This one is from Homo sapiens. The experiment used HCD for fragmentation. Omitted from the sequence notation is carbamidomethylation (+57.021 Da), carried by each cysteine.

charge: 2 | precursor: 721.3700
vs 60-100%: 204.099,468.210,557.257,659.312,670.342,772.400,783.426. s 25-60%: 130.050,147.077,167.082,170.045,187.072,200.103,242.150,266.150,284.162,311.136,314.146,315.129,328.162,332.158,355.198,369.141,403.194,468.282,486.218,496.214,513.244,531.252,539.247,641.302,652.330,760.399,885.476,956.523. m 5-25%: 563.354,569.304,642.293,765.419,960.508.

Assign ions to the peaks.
[(147.077, "y1"), (204.099, "y2"), (332.158, "y3"), (403.194, "y4"), (531.252, "y5"), (659.312, "y6"), (772.400, "y7"), (885.476, "y8"), (956.523, "y9"), (486.218, "b5"), (557.257, "b6"), (670.342, "b7"), (783.426, "b8"), (130.050, "y1-17"), (187.072, "y2-17"), (314.146, "y3-18"), (315.129, "y3-17"), (369.141, "b4-18"), (468.210, "b5-18"), (539.247, "b6-18"), (652.330, "b7-18"), (765.419, "b8-18"), (200.103, "int(QA)"), (242.150, "int(LQ)"), (266.150, "int(PSV-18)"), (284.162, "int(PSV)"), (328.162, "int(QQA)"), (355.198, "int(PSVA)"), (468.282, "int(PSVAL)")]

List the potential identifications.
* SDPSVALLQQAQGQ (confident)

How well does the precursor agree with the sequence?
The m/z calculates to 721.3677, so the error is +3.2 ppm.

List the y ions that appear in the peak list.
y1, y2, y3, y4, y5, y6, y7, y8 and y9.

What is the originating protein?
Copine-7 (CPNE7, Q9UBL6), residues 42 to 55.